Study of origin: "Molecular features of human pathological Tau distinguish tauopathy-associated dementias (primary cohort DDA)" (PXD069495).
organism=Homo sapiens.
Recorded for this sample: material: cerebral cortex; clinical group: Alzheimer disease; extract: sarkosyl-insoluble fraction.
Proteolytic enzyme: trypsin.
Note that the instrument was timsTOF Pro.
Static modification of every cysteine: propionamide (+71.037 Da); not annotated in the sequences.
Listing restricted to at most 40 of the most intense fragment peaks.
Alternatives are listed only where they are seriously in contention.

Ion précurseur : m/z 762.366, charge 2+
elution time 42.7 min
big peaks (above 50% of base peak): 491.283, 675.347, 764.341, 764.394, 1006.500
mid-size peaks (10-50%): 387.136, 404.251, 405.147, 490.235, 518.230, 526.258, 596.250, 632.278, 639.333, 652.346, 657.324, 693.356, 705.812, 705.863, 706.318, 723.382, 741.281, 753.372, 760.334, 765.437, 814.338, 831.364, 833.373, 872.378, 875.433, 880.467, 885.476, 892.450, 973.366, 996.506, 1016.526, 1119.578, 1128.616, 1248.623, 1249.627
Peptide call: CTELNQAW[Oxidation]SSLGK [strong, 90%]
Modified residues: oxidation on W8 | Formula: C64H102N18O23S | Calculated mass: 1522.7086 Da | Explained intensity: 63% | Bond coverage: 9 of 12 | Protein's organism: Homo sapiens
Annotated peaks: 404.251 (y4) | 491.283 (y5) | 693.356 (y6) | 764.394 (y7) | 892.450 (y8) | 1006.500 (y9) | 1119.578 (y10) | 1248.623 (y11) | 675.347 (y12^2+) | 405.147 (b3) | 518.230 (b4) | 632.278 (b5) | 760.334 (b6) | 831.364 (b7) | 875.433 (y8-NH3) | 387.136 (b3-H2O) | 814.338 (b7-NH3) | 490.235 (a4) | 1249.627 (y11 isotope)